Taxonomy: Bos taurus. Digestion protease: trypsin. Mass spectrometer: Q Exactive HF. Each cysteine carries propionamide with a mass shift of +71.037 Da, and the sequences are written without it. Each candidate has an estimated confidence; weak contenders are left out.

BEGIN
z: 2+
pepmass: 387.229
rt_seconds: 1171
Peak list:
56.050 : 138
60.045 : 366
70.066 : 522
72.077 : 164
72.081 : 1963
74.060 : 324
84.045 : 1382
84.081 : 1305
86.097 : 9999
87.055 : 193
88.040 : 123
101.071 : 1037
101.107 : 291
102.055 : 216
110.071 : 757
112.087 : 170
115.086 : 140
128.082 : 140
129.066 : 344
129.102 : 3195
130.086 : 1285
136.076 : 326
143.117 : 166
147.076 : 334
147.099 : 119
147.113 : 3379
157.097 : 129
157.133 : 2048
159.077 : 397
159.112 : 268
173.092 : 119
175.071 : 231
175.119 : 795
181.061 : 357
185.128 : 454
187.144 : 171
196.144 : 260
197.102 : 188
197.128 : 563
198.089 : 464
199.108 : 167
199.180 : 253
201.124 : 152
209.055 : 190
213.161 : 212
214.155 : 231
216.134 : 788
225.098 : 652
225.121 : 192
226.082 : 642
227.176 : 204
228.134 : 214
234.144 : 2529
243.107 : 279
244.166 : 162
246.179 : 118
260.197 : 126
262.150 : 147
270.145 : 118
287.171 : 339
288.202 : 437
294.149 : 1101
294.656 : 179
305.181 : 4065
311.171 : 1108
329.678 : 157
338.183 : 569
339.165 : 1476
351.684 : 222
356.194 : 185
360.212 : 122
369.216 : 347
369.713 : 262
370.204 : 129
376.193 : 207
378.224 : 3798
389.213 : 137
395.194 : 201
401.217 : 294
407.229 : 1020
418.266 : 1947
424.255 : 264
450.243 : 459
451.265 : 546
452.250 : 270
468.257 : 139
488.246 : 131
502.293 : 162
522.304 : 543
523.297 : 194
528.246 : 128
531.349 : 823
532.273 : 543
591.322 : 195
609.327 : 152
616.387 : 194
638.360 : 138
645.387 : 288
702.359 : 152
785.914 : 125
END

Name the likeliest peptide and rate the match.
QNLLASK, 0.99

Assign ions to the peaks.
147.113 is y1 +K, 234.144 is y2 +S, 305.181 is y3 +A, 418.266 is y4 +L, 531.349 is y5 +L, 645.387 is y6 +N, 243.107 is b2 +QN, 356.194 is b3 +L, 129.102 is y1-18, 130.086 is y1-17, 216.134 is y2-18, 287.171 is y3-18, 201.124 is y4-17^2+, 225.098 is b2-18, 226.082 is b2-17, 338.183 is b3-18, 339.165 is b3-17, 451.265 is b4-18, 452.250 is b4-17, 522.304 is b5-18, 101.071 is a1, 378.224 is precursor-18^2+, 157.133 is int(LA-28), 159.077 is int(AS), 185.128 is int(LA), 199.180 is int(LL-28), 227.176 is int(LL), 228.134 is int(NL), 60.045 is imm S, 84.045 is imm Q-17, 84.081 is imm K-17, 86.097 is imm L/I, 87.055 is imm N, 101.107 is imm K

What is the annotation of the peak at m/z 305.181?
mz=305.181; ion=y3; description=the last 3 residues (ASK), charge 1+

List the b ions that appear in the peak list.
b2 and b3.

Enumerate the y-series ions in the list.
y1, y2, y3, y4, y5 and y6.